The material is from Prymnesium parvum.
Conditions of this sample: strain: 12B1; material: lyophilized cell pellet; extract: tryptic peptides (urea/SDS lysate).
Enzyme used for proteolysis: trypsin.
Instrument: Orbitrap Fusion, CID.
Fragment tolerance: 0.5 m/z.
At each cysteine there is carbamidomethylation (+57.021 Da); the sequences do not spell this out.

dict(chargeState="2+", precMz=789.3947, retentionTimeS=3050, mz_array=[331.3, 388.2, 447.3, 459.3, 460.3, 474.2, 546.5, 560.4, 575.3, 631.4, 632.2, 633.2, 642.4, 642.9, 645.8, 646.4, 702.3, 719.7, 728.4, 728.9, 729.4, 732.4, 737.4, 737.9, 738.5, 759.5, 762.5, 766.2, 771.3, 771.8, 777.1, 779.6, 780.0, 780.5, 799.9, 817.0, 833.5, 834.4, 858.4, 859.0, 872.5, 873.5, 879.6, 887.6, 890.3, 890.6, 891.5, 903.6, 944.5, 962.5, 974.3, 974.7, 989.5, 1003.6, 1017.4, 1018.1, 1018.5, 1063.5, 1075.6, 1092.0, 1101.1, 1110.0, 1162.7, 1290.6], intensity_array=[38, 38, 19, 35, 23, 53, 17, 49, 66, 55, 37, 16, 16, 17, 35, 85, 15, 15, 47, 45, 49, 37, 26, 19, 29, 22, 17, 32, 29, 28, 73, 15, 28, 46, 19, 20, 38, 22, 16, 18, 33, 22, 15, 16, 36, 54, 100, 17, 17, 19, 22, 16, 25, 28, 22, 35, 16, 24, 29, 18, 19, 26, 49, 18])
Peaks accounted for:
474.2,y6
575.3,y7 +T
646.4,y8 +A
759.5,y9 +I
887.6,y10 +Q
974.3,y11 +S
1075.6,y12 +T
1162.7,y13 +S
1290.6,y14 +Q
645.8,y14²⁺
1003.6,b9
388.2,a3
780.5,p-H2O²⁺
First choice: WTQSTSQIATGGGVGK (confidence 99%)
Mods: none
Elemental formula: C67H108N20O24
Calculated monoisotopic mass: 1576.7845 Da
Precursor mass error: -6.1 ppm
Explained intensity: 25%
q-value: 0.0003
Protein: Serine incorporator (AB1Y20_015436, A0AB34JXW6)
Taxon: Prymnesium parvum
Observed mass: 1576.775 Da
Residues the ladder does not order: W1-T2, G11-K16